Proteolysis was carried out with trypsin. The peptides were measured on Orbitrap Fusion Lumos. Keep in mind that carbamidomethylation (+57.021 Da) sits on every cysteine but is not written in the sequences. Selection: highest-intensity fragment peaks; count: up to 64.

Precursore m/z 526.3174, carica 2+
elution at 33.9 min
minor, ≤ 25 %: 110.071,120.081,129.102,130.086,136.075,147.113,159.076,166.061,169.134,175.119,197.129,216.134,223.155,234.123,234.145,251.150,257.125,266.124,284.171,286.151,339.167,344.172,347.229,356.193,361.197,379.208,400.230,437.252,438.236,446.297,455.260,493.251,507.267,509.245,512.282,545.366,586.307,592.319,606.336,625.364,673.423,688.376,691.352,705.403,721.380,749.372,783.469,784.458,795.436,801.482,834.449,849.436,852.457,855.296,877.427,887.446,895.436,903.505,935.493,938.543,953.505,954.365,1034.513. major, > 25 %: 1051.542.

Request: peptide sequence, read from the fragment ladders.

Neutral mass 1050.620 Da (precursor m/z 526.3174, 2+).

The y ions, taken from the C-terminus, build up from water plus a proton (19.018):
y1 147.113: +128.095 = K
y2 234.145: +87.032 = S
y3 347.229: +113.084 = L/I
y4 446.297: +99.068 = V
y5 545.366: +99.069 = V
y6 673.423: +128.057 = Q
y7 801.482: +128.059 = Q
y8 938.543: +137.061 = H
Delta (MH+ - last y): 113.08 = L/I

b ions, from the N-terminus, starting at a proton (1.007):
b2 251.150: +250.143 = maybe H + L/I; order not shown
b3 379.208: +128.058 = Q
b4 507.267: +128.059 = Q
b5 606.336: +99.069 = V
b6 705.403: +99.067 = V
Subtracting water and the last b ion from MH+: 328.21 = a gap, not read here

Matched to LHQQVVLSK, 1050.619 Da calc. Note that the steps do not separate L from I.

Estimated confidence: 99%
Annotated peaks: imm H (110.071); y1-H2O (129.102); y1-NH3 (130.086); y1 (147.113); y2-H2O (216.134); a2 (223.155); y2 (234.145); b2 (251.150); y3 (347.229); int. QQV (356.193); b3-H2O (361.197); b3 (379.208); y4 (446.297); int. QQVV (455.260); int. HQQV (493.251); b4 (507.267); y5 (545.366); b5 (606.336); y6 (673.423); b6-NH3 (688.376); b6 (705.403); y7-H2O (783.469); y7-NH3 (784.458); y7 (801.482); y8 (938.543)